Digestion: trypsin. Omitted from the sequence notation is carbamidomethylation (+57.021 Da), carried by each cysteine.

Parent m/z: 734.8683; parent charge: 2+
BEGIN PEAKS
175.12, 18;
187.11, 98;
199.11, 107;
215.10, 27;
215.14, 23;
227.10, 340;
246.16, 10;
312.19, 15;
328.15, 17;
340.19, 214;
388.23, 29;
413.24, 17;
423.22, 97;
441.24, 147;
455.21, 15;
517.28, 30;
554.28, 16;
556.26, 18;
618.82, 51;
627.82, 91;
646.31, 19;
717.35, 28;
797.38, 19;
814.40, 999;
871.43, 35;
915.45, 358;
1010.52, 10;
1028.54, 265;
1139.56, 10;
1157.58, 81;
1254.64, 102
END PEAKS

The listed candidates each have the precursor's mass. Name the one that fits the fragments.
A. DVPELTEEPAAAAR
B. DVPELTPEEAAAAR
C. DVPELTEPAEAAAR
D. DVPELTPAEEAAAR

The answer is DVPELTPAEEAAAR, option D. b and y ions that find a matching peak: 11 for A, 12 for B, 12 for C and 14 for D.

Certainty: very strong
Fragment annotation:
  175.12 y1
  187.11 a2
  199.11 internal TP
  215.10 b2
  215.14 internal LT
  227.10 internal PE
  246.16 y2
  312.19 internal LTP
  340.19 internal PEL
  388.23 y4
  441.24 internal PELT
  517.28 y5
  554.28 b5
  618.82 y12-H2O(2+)
  627.82 y12(2+)
  646.31 y6
  717.35 y7
  797.38 y8-NH3
  814.40 y8
  915.45 y9
  1010.52 y10-H2O
  1028.54 y10
  1139.56 y11-H2O
  1157.58 y11
  1254.64 y12